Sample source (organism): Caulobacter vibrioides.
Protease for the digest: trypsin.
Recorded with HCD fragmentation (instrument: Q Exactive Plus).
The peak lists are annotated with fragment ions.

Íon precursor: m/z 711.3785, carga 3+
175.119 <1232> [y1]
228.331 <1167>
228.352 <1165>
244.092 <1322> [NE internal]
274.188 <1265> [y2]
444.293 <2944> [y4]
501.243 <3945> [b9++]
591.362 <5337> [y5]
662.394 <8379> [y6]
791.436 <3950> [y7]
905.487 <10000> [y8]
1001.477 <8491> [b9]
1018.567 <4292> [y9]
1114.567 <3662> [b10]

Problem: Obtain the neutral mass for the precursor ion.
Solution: Evaluating 3 × (m/z − 1.00728) gives 2131.114 Da.

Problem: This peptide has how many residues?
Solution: It has 19 residues.

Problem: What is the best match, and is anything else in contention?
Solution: LEKGETLDDILNEAFAVVR
Reliability: 99%